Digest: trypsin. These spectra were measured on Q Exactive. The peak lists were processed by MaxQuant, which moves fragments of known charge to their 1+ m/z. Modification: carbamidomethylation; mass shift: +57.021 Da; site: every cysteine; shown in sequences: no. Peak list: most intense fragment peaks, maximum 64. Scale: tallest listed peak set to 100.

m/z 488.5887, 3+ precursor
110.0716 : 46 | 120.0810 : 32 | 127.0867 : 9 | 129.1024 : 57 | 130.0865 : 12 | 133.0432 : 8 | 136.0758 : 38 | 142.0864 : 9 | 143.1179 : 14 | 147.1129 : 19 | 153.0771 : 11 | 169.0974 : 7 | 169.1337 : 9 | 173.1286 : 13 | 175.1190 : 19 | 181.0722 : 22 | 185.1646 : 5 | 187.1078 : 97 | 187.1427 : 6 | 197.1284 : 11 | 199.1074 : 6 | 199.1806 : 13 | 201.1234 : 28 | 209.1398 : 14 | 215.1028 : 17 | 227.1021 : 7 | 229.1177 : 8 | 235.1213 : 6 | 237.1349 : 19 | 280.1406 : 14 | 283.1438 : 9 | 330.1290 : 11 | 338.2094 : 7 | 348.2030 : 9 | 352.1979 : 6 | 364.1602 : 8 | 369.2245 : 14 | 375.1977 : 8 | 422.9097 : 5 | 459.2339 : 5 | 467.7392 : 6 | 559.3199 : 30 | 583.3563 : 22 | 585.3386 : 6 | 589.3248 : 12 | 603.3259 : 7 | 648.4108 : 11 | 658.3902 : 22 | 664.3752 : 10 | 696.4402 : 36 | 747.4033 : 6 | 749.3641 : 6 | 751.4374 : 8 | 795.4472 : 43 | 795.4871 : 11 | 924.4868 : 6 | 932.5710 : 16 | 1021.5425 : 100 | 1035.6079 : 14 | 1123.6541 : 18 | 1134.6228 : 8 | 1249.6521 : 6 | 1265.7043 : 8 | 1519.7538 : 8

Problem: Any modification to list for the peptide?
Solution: The answer is no.

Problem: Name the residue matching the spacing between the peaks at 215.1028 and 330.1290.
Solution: Gap of 115.0262 observed, consistent with residue mass 115.0269 for aspartate (D).

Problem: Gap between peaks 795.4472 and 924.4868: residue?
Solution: Observed 129.0396, residue mass 129.0426, matched to glutamate (E).

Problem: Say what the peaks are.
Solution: 110.0716 imm(H) | 175.1190 y1 | 187.1078 a2 | 215.1028 b2 | 330.1290 b3 | 364.1602 int. PEH | 375.1977 y3 | 559.3199 y5 | 658.3902 y6 | 795.4472 y7 | 924.4868 y8 | 1021.5425 y9 | 1134.6228 y10 | 1249.6521 y11

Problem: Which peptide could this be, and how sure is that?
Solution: DVDIPEHVALAER
Match confidence: very high

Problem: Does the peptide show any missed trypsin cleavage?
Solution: No.